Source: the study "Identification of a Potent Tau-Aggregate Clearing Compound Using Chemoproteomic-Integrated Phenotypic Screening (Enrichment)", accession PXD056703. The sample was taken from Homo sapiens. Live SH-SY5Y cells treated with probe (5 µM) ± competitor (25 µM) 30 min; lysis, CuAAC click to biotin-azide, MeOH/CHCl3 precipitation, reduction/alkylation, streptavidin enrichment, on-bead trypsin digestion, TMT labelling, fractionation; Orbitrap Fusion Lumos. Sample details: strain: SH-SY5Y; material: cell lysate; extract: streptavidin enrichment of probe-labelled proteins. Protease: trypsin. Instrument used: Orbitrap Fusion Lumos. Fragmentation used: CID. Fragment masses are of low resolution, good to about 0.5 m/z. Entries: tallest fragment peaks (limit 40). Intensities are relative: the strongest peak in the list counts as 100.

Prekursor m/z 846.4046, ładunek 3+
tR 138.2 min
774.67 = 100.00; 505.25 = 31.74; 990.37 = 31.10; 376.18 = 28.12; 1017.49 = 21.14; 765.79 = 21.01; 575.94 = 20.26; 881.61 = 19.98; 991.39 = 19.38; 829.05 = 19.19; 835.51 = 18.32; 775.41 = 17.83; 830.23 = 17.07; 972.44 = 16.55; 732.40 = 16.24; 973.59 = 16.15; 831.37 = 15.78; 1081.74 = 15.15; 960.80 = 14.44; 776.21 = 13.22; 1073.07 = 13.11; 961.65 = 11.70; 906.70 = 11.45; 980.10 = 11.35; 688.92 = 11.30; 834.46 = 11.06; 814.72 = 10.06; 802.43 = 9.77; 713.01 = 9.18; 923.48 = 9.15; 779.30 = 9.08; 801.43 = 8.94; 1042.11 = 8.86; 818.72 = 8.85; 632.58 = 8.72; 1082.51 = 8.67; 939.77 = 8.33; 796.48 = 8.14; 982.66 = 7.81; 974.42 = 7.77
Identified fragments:
y1	376.18
y2	505.25
y5	732.40
y10++	688.92
y12++	774.67
y14++	881.61
b9	990.37
b18++	960.80
b20++	1081.74
b9-H2O or y16-H2O++	972.44
b9 M+1	991.39
Candidate: MAEDEAETIGNLIEEC[+57.0215]GGLEK[+229.1629] [probable, 90%]
Modifications: carbamidomethylation on C16 and a TMT 6/10/11-plex tag on K21
Elemental formula: C102[13C]4H174N25[15N]O41S2
Mass error: +1.7 ppm
Bonds covered: 7 of 20
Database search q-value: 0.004